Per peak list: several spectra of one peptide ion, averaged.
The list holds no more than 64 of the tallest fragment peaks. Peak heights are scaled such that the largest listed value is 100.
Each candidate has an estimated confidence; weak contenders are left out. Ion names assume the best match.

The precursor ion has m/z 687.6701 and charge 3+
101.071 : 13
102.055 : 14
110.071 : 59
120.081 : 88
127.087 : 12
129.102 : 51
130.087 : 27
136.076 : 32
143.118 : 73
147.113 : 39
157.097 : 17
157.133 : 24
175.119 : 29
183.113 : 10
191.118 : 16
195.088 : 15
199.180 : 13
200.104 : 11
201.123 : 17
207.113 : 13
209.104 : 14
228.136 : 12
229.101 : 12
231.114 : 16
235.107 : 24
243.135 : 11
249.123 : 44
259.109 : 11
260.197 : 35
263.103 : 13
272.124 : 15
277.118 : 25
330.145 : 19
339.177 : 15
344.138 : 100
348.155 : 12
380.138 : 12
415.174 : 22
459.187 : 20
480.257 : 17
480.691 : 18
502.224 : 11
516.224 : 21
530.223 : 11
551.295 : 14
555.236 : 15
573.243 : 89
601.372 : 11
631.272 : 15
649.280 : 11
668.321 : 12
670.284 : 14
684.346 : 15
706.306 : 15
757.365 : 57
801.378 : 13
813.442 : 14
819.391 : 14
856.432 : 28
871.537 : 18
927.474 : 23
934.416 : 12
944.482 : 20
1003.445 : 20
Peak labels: y3 +HGM 344.138 | y4 +A 415.174 | y5 +T 516.224 | y6 +G 573.243 | y8 +AI 757.365 | y9 +V 856.432 | y10 +A 927.474 | b2 +EF 277.118 | b3 +A 348.155 | b6 +EAT 649.280 | b7 +G 706.306 | b8 +I 819.391 | b9 +D 934.416 | y6-H2O 555.236 | y7-H2O 668.321 | b2-H2O 259.109 | b3-H2O 330.145 | b4-H2O 459.187 | b5-H2O 530.223 | b6-H2O 631.272 | b8-H2O 801.378 | b10-H2O 1003.445 | a1 102.055 | a2 249.123 | int SL-H2O 183.113 | int HG 195.088 | int SL 201.123 | int AH 209.104 | int AEA 272.124 | immonium H 110.071 | immonium F 120.081
Candidate peptides:
* EFAEATGIDSLAVAIGTAHGM [secure]
Modified residues: none
Calculated mass: 2059.9885 Da
Share of listed intensity explained: 56%
Source protein: D-tagatose-1,6-bisphosphate aldolase subunit GatY (gatY, P0C8J6)
Residues: 162-182
Order taken from the database: E1-F2, E4-T6, S10-L11, A14-I15, H19-M21

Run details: The sample was obtained from Escherichia coli. The fragments were produced by HCD.